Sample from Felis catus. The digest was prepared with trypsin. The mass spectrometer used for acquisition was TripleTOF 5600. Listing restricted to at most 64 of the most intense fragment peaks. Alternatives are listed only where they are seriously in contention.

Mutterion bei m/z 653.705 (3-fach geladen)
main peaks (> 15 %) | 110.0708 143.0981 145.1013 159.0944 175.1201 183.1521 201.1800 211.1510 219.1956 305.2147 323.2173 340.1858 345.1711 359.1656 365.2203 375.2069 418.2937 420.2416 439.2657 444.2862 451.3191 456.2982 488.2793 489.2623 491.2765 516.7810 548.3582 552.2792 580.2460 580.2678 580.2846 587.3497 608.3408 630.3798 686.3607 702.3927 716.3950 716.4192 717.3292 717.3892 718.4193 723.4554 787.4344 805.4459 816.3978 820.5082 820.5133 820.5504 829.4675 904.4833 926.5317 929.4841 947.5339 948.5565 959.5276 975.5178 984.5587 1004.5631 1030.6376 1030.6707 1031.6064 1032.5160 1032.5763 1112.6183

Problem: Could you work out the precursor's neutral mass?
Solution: 1958.093 Da, i.e. (m/z − 1.00728) × 3.

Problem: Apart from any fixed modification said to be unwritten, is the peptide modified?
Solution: Yes, the peptide carries an iTRAQ 8-plex tag on the N-terminus and carbamidomethylation on C2.

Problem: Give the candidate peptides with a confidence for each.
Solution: [iTRAQ8plex]-DC[Carbamidomethyl]HVLPLPPGLPLAR (secure)

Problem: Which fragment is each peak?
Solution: y8 820.5082, y1 175.1201, immonium H 110.0708, b3 717.3292, y7 723.4554, b4 816.3978, b1 420.2416, intact tag 305.2147, b3++ 359.1656, b2 580.2678, b5 929.4841, y4 456.2982, y10 1030.6376, int LPPG 365.2203, y4-NH3 439.2657, a2 552.2792

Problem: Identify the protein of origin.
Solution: Laminin subunit alpha 5 (LAMA5, A0ABI7WF80), residues 1236 to 1250.

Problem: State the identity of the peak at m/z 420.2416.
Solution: Ion: b1. m/z: 420.2416. Corresponds to the first residue (D), charge 1+.

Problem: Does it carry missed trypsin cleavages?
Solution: Count: 0.

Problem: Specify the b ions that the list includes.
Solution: b1, b2, b3, b4 and b5.